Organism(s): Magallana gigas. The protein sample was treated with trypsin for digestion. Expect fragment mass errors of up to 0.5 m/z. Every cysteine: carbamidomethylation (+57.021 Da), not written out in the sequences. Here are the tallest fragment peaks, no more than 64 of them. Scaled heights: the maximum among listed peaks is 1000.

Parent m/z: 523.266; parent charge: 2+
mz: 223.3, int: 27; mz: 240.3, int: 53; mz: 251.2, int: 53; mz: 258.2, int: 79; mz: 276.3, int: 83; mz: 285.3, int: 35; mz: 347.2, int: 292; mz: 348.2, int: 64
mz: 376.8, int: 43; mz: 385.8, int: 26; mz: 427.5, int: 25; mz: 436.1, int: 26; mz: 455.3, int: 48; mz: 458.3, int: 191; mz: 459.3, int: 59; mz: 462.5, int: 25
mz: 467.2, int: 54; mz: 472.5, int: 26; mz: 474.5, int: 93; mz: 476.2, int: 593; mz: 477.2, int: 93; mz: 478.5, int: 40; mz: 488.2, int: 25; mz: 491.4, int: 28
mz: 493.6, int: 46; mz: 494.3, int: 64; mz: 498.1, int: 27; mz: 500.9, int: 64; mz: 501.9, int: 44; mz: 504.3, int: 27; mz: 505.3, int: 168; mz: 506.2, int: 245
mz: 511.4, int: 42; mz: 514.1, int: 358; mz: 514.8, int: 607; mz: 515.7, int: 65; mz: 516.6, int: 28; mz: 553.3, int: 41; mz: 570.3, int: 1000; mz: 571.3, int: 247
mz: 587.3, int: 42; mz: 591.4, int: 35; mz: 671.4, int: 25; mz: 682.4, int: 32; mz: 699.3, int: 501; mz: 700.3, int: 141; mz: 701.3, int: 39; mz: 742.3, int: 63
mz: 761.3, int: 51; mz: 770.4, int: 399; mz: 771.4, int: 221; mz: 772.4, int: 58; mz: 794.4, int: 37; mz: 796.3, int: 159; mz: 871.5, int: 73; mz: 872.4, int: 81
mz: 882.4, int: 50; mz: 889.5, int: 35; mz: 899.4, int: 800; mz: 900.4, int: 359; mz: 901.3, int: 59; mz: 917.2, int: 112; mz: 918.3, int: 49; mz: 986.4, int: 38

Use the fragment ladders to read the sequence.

Precursor record: m/z 523.266 | charge 2+ | neutral mass 1044.517 Da.

y ladder as read from the C-terminus, with water plus a proton (19.018) as the base:
y2 276.3: +257.3 = maybe A + W, or C(+57.02) + P, or E + K/Q, or R + T; order not shown
y3 347.2: +70.9 = A
y4 476.2: +129.0 = E
y5 591.4: +115.2 = D
y7 761.3: +169.9 = maybe A + V, or G + L/I; order not shown
y8 889.5: +128.2 = K/Q
Difference between MH+ and the last y ion: 156.0 = R

We read the b series from the N-terminus, starting from a proton (1.007):
b2 285.3: +284.3 = maybe F + H, or H + M(+15.99), or K/Q + R; order not shown
b4 455.3: +170.0 = maybe A + V, or G + L/I; order not shown
b5 570.3: +115.0 = D
b6 699.3: +129.0 = E
b7 770.4: +71.1 = A
b8 899.4: +129.0 = E
Beyond the last b ion, up to the whole peptide (MH+, less water): 128.1 = K/Q

Combined: R(K/Q)[170.0]DEAE(K/Q). These steps give only the mass of each gap.

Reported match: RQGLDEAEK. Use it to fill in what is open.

Gap 170.0 -> GL (170.106)
Whole peptide: calculated 1044.520 Da, measured 1044.517.

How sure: 0.99
Assigned peaks: 258.2 (y2-H2O), 276.3 (y2), 285.3 (b2), 347.2 (y3), 455.3 (b4), 458.3 (y4-H2O), 476.2 (y4), 477.2 (y4 M+1), 514.1 (parent-H2O 2+), 553.3 (b5-NH3), 570.3 (b5), 571.3 (b5 M+1), 591.4 (y5), 699.3 (b6), 700.3 (b6 M+1), 761.3 (y7), 770.4 (b7), 771.4 (b7 M+1), 872.4 (y8-NH3), 882.4 (b8-NH3), 889.5 (y8), 899.4 (b8), 900.4 (b8 M+1)